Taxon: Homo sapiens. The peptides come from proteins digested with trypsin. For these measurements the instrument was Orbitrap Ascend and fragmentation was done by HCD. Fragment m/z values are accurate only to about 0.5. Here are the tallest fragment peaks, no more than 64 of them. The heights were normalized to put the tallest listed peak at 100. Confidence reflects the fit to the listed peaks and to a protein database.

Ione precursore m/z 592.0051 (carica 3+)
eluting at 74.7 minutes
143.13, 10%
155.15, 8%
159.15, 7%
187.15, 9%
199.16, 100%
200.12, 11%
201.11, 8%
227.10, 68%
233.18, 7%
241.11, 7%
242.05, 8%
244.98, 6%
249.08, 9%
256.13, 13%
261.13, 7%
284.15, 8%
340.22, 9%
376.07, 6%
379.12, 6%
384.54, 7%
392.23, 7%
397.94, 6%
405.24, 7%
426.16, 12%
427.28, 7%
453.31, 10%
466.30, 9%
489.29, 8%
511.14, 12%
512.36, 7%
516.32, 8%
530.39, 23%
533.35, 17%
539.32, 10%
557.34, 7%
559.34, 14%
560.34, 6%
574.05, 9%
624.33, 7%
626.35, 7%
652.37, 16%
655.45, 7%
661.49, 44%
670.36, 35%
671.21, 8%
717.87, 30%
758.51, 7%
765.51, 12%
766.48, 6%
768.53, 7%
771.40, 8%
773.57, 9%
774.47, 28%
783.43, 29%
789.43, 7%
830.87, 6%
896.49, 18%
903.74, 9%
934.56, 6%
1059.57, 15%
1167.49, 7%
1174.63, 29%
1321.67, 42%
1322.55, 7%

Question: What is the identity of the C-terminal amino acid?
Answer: Lysine (K).

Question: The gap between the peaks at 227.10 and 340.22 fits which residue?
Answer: The residue mass of leucine or isoleucine (L/I) is 113.08, which matches the gap of 113.12.

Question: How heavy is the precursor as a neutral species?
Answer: Neutral mass = 3 × (m/z − 1.00728) = 1772.993 Da.

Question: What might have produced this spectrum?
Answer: LLLIFDYLLHQYSK[Label:13C(6)15N(2)]
P(correct): 99%
Could also be: none close

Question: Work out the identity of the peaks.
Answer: y1 at 155.15, y2 at 242.05, y3 at 405.24, y4 at 533.35, y5 at 670.36, y6 at 783.43, y7 at 896.49, y8 at 1059.57, y8^2+ at 530.39, y9 at 1174.63, y10 at 1321.67, y10^2+ at 661.49, y11^2+ at 717.87, y12^2+ at 774.47, y13^2+ at 830.87, b2 at 227.10, b3 at 340.22, b4 at 453.31, y4-NH3 at 516.32, a2 at 199.16, y5-H2O or y10-H2O^2+ at 652.37, y12-H2O^2+ or y6-H2O at 765.51, y5 M+1 at 671.21, y10 M+1 at 1322.55

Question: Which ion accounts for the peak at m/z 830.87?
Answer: That's y13^2+ at m/z 830.87, in other words the last 13 residues (LLIFDYLLHQYSK), charge 2+.

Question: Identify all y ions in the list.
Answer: y1, y2, y3, y4, y5, y6, y7, y8, y9, y10, y11, y12 and y13.

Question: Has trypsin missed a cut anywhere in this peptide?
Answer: Count: 0.